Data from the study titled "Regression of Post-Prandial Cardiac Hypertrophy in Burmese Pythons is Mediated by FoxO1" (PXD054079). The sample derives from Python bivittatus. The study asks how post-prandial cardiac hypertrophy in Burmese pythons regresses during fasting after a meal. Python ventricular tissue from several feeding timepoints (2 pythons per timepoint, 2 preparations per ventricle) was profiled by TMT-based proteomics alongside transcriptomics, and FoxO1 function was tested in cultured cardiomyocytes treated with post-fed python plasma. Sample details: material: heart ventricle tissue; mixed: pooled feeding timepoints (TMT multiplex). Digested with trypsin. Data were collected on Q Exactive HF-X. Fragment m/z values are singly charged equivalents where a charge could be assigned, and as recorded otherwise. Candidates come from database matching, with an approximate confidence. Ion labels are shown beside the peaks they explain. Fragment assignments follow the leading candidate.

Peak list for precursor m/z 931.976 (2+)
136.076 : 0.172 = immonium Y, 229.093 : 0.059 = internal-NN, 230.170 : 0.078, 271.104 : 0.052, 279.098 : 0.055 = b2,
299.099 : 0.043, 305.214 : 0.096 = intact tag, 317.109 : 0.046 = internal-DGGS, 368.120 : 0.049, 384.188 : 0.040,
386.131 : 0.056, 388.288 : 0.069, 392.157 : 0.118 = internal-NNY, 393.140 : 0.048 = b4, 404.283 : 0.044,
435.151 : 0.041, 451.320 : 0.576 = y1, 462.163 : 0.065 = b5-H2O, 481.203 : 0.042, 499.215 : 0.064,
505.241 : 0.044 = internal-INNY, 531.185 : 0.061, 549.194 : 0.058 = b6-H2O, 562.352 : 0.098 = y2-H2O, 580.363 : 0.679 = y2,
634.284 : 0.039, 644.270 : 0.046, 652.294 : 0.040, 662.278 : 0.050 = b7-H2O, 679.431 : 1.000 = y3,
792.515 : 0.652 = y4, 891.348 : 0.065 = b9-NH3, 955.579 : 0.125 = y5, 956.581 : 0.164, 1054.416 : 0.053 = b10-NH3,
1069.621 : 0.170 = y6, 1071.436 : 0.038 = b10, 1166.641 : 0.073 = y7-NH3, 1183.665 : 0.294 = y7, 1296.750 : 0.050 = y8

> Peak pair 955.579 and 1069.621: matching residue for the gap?
That is a gap of 114.042, so it matches asparagine (N) (residue mass 114.043).

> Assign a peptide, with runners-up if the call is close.
YDGGSSINNYIVEK[+304.2071] (confident, 99%)